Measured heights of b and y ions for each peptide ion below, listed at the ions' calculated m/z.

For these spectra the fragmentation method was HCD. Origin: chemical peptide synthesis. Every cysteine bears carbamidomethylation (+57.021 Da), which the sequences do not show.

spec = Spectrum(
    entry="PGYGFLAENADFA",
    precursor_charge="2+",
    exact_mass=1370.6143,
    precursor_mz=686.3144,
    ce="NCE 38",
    ions=[(155.081, 34.3, "b2"), (237.123, 100.0, "y2"), (318.145, 37.8, "b3"), (375.166, 49.0, "b4"), (522.235, 91.9, "b5"), (635.319, 60.5, "b6"), (706.356, 36.2, "b7"), (835.398, 42.5, "b8"), (949.441, 15.3, "b9"), (1135.505, 32.6, "b11")]
)

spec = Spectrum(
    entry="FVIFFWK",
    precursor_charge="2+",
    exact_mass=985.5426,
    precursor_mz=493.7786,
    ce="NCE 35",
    ions=[(147.113, 28.9, "y1"), (247.144, 48.7, "b2"), (333.192, 69.8, "y2"), (480.261, 46.0, "y3"), (627.329, 43.7, "y4"), (740.413, 100.0, "y5"), (839.481, 21.7, "y6")]
)

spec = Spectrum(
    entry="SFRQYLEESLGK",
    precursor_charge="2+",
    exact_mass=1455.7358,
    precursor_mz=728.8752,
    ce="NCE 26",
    ions=[(147.113, 26.7, "y1"), (204.134, 100.0, "y2"), (235.108, 1.5, "b2"), (317.218, 27.7, "y3"), (391.209, 11.7, "b3"), (404.250, 47.6, "y4"), (462.732, 4.5, "b7^2+"), (519.267, 2.7, "b4"), (527.254, 11.5, "b8^2+"), (533.293, 26.9, "y5"), (570.770, 18.3, "b9^2+"), (611.825, 1.8, "y10^2+"), (655.822, 5.3, "b11^2+"), (662.336, 20.0, "y6"), (682.331, 10.9, "b5"), (775.420, 9.9, "y7"), (795.415, 27.4, "b6"), (924.457, 42.7, "b7"), (938.483, 2.7, "y8"), (1053.500, 48.6, "b8"), (1066.542, 8.4, "y9"), (1140.532, 45.7, "b9"), (1253.616, 74.0, "b10"), (1310.638, 39.2, "b11")]
)

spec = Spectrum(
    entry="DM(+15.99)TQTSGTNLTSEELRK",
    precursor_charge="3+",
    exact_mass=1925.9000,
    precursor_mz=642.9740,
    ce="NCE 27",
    ions=[(147.113, 4.5, "y1"), (263.070, 53.0, "b2"), (364.117, 14.3, "b3"), (381.211, 3.0, "y6^2+"), (416.298, 3.0, "y3"), (431.735, 4.8, "y7^2+"), (492.176, 2.8, "b4"), (545.299, 3.5, "y9^2+"), (593.224, 2.8, "b5"), (595.822, 3.5, "y10^2+"), (624.333, 13.0, "y11^2+"), (667.849, 38.6, "y12^2+"), (674.383, 5.2, "y5"), (718.373, 89.2, "y13^2+"), (761.415, 17.8, "y6"), (782.402, 38.2, "y14^2+"), (832.926, 100.0, "y15^2+"), (862.463, 18.6, "y7"), (952.368, 3.0, "b9"), (975.547, 4.5, "y8"), (1089.590, 3.3, "y9"), (1334.691, 5.4, "y12")]
)

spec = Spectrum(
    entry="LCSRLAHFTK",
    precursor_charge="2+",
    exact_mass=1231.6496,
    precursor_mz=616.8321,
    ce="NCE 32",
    ions=[(147.113, 59.5, "y1"), (248.160, 77.1, "y2"), (274.122, 11.8, "b2"), (395.229, 49.3, "y3"), (419.721, 100.0, "b7^2+"), (480.275, 3.3, "y8^2+"), (493.255, 51.3, "b8^2+"), (517.255, 9.4, "b4"), (532.288, 11.5, "y4"), (543.779, 56.1, "b9^2+"), (560.290, 16.0, "y9^2+"), (603.325, 4.7, "y5"), (630.339, 5.0, "b5"), (701.376, 45.6, "b6"), (838.435, 95.2, "b7"), (959.542, 14.6, "y8"), (985.504, 49.1, "b8"), (1086.551, 10.3, "b9"), (1119.573, 8.2, "y9")]
)

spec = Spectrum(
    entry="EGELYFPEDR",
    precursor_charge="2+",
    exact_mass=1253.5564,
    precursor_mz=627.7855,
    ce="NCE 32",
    ions=[(175.119, 27.7, "y1"), (187.071, 12.5, "b2"), (290.146, 19.3, "y2"), (316.114, 31.4, "b3"), (332.158, 2.6, "y5^2+"), (419.188, 4.2, "y3"), (429.198, 3.8, "b4"), (516.241, 98.5, "y4"), (592.261, 1.5, "b5"), (663.310, 100.0, "y5"), (826.373, 91.0, "y6"), (939.457, 28.7, "y7"), (1068.500, 3.9, "y8"), (1125.521, 1.9, "y9")]
)

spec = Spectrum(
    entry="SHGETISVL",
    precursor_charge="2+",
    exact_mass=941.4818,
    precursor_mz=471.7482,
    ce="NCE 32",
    ions=[(132.102, 100.0, "y1"), (225.098, 55.9, "b2"), (231.170, 31.8, "y2"), (256.609, 0.9, "b5^2+"), (282.120, 15.6, "b3"), (313.151, 1.0, "b6^2+"), (318.202, 1.7, "y3"), (356.667, 11.8, "b7^2+"), (411.162, 42.6, "b4"), (512.210, 68.2, "b5"), (625.294, 47.6, "b6"), (712.326, 74.7, "b7"), (811.394, 12.2, "b8")]
)

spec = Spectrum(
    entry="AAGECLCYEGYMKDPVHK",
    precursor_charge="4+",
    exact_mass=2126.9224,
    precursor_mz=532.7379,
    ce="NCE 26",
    ions=[(143.081, 11.4, "b2"), (147.113, 6.3, "y1"), (200.103, 0.8, "b3"), (240.650, 4.1, "y4^2+"), (284.172, 8.8, "y2"), (329.146, 5.3, "b4"), (427.731, 1.2, "y7^2+"), (456.220, 3.8, "y11^3+"), (480.293, 28.0, "y4"), (489.176, 35.2, "b5"), (509.263, 3.3, "y8^2+"), (509.564, 10.0, "y12^3+"), (537.774, 24.8, "y9^2+"), (547.258, 2.8, "y13^3+"), (595.320, 3.5, "y5"), (600.602, 15.8, "y14^3+"), (602.295, 37.6, "y10^2+"), (643.616, 1.0, "y15^3+"), (662.623, 6.1, "y16^3+"), (683.827, 100.0, "y11^2+"), (686.302, 4.0, "y17^3+"), (723.415, 4.0, "y6"), (762.291, 8.2, "b7"), (763.842, 85.5, "y12^2+"), (820.384, 15.6, "y13^2+"), (854.455, 4.7, "y7"), (900.399, 15.2, "y14^2+"), (1074.540, 3.5, "y9")]
)

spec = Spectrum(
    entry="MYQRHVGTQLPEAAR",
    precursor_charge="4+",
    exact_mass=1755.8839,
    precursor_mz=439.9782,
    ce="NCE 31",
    ions=[(175.119, 29.5, "y1"), (246.156, 2.5, "y2"), (272.148, 44.6, "y5^2+"), (317.193, 25.1, "y3"), (358.668, 3.5, "b5^2+"), (367.847, 2.3, "b9^3+"), (408.203, 13.1, "b6^2+"), (423.170, 9.5, "b3"), (436.713, 14.0, "b7^2+"), (446.236, 33.4, "y4"), (487.237, 21.2, "b8^2+"), (528.265, 6.0, "b14^3+"), (543.289, 100.0, "y5"), (551.267, 64.6, "b9^2+"), (579.271, 6.9, "b4"), (607.809, 6.7, "b10^2+"), (656.335, 2.8, "b11^2+"), (716.330, 9.5, "b5"), (815.398, 2.4, "b6"), (872.420, 3.4, "b7"), (973.467, 3.7, "b8")]
)